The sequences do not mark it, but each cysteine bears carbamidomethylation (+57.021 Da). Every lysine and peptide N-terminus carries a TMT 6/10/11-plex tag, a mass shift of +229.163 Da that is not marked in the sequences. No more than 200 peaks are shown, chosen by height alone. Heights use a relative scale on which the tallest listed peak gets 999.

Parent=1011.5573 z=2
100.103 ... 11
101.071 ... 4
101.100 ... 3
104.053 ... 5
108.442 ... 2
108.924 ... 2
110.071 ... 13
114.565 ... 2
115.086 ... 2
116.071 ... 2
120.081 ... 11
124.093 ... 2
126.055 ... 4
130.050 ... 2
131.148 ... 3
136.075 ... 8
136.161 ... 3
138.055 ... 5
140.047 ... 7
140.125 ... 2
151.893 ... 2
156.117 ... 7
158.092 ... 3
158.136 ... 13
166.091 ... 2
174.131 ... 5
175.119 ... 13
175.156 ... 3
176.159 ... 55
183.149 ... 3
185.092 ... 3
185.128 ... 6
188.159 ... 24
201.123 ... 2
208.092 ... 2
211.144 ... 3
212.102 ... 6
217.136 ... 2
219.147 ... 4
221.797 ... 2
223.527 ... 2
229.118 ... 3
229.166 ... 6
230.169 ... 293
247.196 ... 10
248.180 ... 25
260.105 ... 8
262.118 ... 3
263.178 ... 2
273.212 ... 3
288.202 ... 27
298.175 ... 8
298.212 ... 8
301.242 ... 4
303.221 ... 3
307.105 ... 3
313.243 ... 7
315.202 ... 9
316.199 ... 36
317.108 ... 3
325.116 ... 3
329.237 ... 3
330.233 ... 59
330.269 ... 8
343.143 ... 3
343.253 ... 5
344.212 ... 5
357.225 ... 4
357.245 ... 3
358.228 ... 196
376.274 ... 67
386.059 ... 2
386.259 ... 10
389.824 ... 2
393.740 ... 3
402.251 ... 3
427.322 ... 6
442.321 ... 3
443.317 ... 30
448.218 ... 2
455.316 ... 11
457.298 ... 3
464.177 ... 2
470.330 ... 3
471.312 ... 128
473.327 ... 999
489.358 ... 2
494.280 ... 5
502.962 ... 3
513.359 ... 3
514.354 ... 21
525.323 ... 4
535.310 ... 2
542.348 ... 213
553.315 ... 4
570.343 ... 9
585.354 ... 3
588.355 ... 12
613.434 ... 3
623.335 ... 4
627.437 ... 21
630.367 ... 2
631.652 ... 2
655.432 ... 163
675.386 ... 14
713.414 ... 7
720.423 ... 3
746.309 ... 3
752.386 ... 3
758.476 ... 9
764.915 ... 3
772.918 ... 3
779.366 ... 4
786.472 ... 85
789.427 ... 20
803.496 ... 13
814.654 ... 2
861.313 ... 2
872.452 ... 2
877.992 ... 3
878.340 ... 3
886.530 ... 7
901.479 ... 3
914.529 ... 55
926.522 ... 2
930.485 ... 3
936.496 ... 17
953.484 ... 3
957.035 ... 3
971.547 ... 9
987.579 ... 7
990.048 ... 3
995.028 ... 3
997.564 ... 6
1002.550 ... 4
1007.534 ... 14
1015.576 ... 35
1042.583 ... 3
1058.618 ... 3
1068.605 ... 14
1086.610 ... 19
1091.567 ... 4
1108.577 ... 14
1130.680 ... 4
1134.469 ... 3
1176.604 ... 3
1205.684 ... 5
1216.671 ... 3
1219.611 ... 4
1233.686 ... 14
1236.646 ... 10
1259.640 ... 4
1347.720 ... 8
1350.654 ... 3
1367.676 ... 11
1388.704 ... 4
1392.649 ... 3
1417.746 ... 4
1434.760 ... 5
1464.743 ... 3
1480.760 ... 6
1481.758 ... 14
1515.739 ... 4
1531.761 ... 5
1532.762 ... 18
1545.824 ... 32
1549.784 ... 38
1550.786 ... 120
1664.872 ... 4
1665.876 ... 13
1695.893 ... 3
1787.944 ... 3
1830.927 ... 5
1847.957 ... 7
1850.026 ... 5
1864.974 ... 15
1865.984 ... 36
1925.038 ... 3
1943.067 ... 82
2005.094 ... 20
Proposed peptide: QLALMQTAFNSDPK
ID confidence: confident, 99%
Mods: only the fixed ones
Precursor mass error: -1.0 ppm
Share of listed intensity explained: 74%
Protein match: Bleomycin hydrolase (NEMVEDRAFT_v1g86594, A7RM23)
Protein positions: 14-27
Organism: Nematostella vectensis
Measured neutral mass: 2021.100 Da
Interpreted peaks:
m/z 101.071: Imm-Q
m/z 104.053: Imm-M
m/z 120.081: Imm-F
m/z 131.148: reporter ion
m/z 185.128: int LA
m/z 230.169: whole tag
m/z 260.105: int MQ
m/z 262.118: int FN
m/z 298.212: int LAL
m/z 317.108: int NSD
m/z 330.233: a1
m/z 358.228: b1
m/z 376.274: y1
m/z 443.317: a2
m/z 448.218: int QTAF
m/z 455.316: y2-H2O
m/z 464.177: int FNSD
m/z 471.312: b2
m/z 473.327: y2
m/z 514.354: a3
m/z 525.323: b3-NH3
m/z 542.348: b3
m/z 570.343: y3-H2O
m/z 588.355: y3
m/z 627.437: a4
m/z 655.432: b4
m/z 675.386: y4
m/z 758.476: a5
m/z 786.472: b5
m/z 789.427: y5
m/z 886.530: a6
m/z 914.529: b6
m/z 936.496: y6
m/z 987.579: a7
m/z 997.564: b7-H2O
m/z 1002.550: parent-H2O 2+
m/z 1007.534: y7
m/z 1015.576: b7
m/z 1058.618: a8
m/z 1068.605: b8-H2O
m/z 1086.610: b8
m/z 1108.577: y8
m/z 1205.684: a9
m/z 1219.611: y9-NH3
m/z 1233.686: b9
m/z 1236.646: y9
m/z 1347.720: b10
m/z 1350.654: y10-NH3
m/z 1367.676: y10
m/z 1434.760: b11
m/z 1480.760: y11
m/z 1531.761: b12-H2O
m/z 1532.762: b12-NH3
m/z 1549.784: b12
m/z 1664.872: y13

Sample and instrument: The sample was taken from Nematostella vectensis. Recorded for this sample: material: decellularized mesoglea (extracellular matrix). Digestion was done with trypsin. Mass spectrometer: Q Exactive.